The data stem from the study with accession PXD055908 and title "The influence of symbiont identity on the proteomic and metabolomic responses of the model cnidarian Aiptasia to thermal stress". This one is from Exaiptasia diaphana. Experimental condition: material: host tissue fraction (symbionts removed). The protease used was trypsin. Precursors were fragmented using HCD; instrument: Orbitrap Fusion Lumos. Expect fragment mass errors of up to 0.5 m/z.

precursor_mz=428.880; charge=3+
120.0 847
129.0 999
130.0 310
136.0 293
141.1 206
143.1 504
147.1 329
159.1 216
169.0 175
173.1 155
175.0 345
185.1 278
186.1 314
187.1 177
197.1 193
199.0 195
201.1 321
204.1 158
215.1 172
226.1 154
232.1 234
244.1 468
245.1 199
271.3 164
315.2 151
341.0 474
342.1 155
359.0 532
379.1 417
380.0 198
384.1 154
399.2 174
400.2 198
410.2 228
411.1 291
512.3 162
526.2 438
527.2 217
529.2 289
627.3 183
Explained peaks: y1 at 175.0 | y2 at 232.1 | y3 at 379.1 | y4 at 526.2 | b1 at 186.1 | b4 at 529.2 | y2-NH3 at 215.1 | imm. F at 120.0
Suggested sequence: (cam)-KLDDTEFFGR
Match confidence: low
Close rivals: KLDD(cam)TEFFGR (very low); KLD(cam)DTEFFGR (very low)